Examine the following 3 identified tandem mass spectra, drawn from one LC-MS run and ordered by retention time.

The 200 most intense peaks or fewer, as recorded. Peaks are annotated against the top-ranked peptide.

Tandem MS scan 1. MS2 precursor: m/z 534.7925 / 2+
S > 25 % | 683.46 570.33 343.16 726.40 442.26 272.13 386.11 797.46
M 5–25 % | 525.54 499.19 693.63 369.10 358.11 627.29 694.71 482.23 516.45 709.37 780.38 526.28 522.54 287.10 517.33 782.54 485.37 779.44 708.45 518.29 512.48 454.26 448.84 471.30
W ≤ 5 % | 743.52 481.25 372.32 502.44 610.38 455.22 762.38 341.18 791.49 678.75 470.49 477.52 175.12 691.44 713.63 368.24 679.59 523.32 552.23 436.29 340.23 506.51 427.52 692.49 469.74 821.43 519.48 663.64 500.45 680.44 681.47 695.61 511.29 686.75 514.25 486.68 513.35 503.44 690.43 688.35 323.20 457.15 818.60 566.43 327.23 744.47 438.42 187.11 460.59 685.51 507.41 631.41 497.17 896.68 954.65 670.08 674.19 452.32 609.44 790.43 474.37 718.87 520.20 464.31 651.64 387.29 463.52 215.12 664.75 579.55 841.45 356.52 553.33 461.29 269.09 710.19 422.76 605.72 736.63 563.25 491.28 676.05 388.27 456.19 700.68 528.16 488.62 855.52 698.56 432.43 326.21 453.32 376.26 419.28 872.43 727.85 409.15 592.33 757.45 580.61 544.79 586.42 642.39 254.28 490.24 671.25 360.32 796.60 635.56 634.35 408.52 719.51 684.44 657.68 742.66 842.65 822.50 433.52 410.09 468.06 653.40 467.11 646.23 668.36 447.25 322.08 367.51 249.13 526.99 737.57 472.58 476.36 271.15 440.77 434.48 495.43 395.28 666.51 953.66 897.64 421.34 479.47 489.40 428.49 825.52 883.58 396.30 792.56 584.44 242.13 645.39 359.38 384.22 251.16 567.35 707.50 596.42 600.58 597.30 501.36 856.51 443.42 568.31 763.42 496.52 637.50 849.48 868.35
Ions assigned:
175.12 y1+
272.13 y2+
343.16 y3+
442.26 y4+
570.33 y5+
683.46 y6+
782.54 y7+
287.10 b3+
386.11 b4+
499.19 b5+
627.29 b6+
726.40 b7+
797.46 b8+
368.24 b4-H2O+
369.10 b4-NH3+
481.25 b5-H2O+
482.23 b5-NH3+
708.45 b7-H2O+
709.37 b7-NH3+
779.44 b8-H2O+
780.38 b8-NH3+
358.11 a4+
525.54 prec-H2O++
387.29 b4+ isotope
443.42 y4+ isotope
684.44 y6+ isotope
710.19 b7-NH3+ isotope
Rank 1: N[Deamidated]GNVIQVAPR
Confidence in the match: 95%
Not ruled out: nothing close

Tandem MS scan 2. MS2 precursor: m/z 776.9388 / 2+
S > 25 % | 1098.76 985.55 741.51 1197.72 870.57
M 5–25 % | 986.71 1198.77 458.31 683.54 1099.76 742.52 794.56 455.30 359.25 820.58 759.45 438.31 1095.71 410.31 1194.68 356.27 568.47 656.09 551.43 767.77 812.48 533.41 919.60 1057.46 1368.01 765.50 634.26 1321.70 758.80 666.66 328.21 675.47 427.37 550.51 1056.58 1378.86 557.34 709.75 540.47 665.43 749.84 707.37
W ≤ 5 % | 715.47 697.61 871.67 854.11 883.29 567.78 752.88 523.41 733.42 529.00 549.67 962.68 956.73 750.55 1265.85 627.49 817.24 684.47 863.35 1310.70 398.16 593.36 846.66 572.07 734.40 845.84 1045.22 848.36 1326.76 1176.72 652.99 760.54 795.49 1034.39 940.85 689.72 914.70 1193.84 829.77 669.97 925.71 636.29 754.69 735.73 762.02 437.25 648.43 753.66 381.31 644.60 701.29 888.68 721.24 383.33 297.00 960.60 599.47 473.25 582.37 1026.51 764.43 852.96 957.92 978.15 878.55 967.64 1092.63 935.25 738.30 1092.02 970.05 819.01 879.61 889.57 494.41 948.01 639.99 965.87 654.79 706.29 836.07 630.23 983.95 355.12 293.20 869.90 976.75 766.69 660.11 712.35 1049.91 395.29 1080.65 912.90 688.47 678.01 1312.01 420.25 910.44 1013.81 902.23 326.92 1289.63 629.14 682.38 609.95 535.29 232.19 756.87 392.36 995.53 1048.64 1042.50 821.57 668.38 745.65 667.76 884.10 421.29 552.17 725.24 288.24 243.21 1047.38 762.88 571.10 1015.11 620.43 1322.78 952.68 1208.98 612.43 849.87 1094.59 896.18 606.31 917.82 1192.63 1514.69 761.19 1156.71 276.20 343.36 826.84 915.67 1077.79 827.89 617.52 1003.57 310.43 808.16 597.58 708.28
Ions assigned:
288.24 y2+
359.25 y3+
458.31 y4+
557.34 y5+
741.51 y7+
870.57 y8+
985.55 y9+
1098.76 y10+
1197.72 y11+
243.21 b3+
356.27 b4+
455.30 b5+
568.47 b6+
683.54 b7+
812.48 b8+
1095.71 b11+
1194.68 b12+
1378.86 b14+
1080.65 y10-H2O+
438.31 b5-NH3+
551.43 b6-NH3+
665.43 b7-H2O+
794.56 b8-H2O+
1176.72 b12-H2O+
328.21 a4+
742.52 y7+ isotope
871.67 y8+ isotope
986.71 y9+ isotope
1099.76 y10+ isotope
1198.77 y11+ isotope
Rank 1: GQGIVLN[Deamidated]EPSVVAIR
Confidence in the match: 99%
Not ruled out: nothing close

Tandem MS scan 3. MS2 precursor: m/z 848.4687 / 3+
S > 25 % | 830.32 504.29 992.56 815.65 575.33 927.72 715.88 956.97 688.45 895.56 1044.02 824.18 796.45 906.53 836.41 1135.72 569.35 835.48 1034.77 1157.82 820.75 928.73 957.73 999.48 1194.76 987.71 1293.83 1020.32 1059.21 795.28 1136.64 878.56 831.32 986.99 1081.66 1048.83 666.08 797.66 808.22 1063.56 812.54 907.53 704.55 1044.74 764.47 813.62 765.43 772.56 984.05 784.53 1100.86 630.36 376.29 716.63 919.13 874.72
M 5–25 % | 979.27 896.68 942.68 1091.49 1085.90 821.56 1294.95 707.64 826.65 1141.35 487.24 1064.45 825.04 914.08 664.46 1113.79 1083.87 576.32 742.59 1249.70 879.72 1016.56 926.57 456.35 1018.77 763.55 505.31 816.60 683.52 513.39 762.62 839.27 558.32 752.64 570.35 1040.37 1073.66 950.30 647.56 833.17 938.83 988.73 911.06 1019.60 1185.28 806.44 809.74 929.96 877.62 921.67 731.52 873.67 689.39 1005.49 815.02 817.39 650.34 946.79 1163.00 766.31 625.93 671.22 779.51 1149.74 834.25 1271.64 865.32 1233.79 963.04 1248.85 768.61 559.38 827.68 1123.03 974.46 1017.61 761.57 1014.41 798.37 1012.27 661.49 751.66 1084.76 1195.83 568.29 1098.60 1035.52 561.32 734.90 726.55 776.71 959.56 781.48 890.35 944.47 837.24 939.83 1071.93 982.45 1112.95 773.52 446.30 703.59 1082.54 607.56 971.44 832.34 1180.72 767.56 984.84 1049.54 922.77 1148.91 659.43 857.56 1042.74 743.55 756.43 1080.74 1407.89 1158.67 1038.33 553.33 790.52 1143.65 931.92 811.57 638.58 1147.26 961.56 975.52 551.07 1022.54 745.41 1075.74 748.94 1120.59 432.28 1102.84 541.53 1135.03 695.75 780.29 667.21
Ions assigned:
376.29 y3+
504.29 y4+
575.33 y5+
688.45 y6+
835.48 y7+
906.53 y8+
1135.72 y10+
795.28 y14++
824.18 y15++
873.67 y16++
1044.02 y19++
456.35 b4+
569.35 b5+
683.52 b6+
796.45 b7+
895.56 b8+
1081.66 b10+
1194.76 b11+
1293.83 b12+
647.56 b12++
927.72 b17++
877.62 b8-H2O+
505.31 y4+ isotope
570.35 b5+ isotope
576.32 y5+ isotope
689.39 y6+ isotope
896.68 b8+ isotope
907.53 y8+ isotope
1082.54 b10+ isotope
1136.64 y10+ isotope
1195.83 b11+ isotope
1294.95 b12+ isotope
Rank 1: VDQLINLVGELVITQAM[Oxidation]LAQNSR selected as M+2
Confidence in the match: 99%
Not ruled out: nothing close

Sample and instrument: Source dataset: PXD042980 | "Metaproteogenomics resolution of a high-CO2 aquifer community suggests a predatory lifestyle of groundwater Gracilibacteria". Metaproteogenomics of a high-CO2 cold-water geyser groundwater community enriched in Gracilibacteria, sampled over a 12-day time series. Groundwater was sequentially filtered onto 0.2-µm and 0.1-µm filters; metaproteomes were measured for a time series of 0.2-µm filters, pooled size fractions and a bulk 0.1-µm filter to infer Gracilibacteria lifestyle from expressed proteins. Experimental condition: organism: groundwater microbial community; material: filtered groundwater biomass; setting: high-CO2 cold-water geyser groundwater; extract: SDS protein extract, in-gel tryptic digest. Cleaved with trypsin. Data were collected with CID fragmentation on LTQ Orbitrap Elite. MS2 resolution: low (0.5 m/z tolerance).